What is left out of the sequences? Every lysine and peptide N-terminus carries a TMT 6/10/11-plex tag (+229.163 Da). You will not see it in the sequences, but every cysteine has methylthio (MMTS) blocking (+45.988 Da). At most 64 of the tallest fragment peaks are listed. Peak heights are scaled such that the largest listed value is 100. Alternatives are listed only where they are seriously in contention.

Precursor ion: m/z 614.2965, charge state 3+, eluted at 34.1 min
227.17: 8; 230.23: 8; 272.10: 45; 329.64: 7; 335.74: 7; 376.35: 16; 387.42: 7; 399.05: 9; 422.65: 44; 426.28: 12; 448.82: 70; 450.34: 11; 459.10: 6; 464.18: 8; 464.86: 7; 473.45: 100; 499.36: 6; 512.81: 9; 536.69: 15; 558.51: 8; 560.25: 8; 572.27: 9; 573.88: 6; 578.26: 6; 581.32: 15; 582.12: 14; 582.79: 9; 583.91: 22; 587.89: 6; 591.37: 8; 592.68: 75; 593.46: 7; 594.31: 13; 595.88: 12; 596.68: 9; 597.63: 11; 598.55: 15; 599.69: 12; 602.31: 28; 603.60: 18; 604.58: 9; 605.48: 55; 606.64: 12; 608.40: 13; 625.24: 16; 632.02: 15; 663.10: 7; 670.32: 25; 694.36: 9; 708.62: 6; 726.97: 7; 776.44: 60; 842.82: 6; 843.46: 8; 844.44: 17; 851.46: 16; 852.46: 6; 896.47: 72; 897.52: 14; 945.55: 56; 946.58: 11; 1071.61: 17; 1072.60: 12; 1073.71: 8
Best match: TTPEDATPEPGEDPR
How sure: 0.70
Alternative assignments: something else (0.30)
Neutral mass: 1839.868 Da
Fragment annotation:
- b7²⁺, 473.45
- y11²⁺, 592.68
- y8, 896.47
- y8²⁺, 448.82
- b13-H2O²⁺, 776.44
- b7, 945.55
- y2, 272.10
- y6, 670.32
- b6, 844.44
- y8 M+1, 897.52
- prec-H2O³⁺, 608.40
- b7 M+1, 946.58
- b8-H2O²⁺, 512.81
- b7-H2O²⁺, 464.18
- y6²⁺, 335.74

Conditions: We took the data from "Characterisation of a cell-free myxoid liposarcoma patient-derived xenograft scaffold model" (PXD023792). organism=Homo sapiens. Experimental condition: material: decellularised tumour scaffold; clinical group: myxoid liposarcoma. Enzyme used for proteolysis: trypsin. The fragmentation method was CID, and the measurements were made on Orbitrap Fusion. MS2 resolution: low (0.5 m/z tolerance).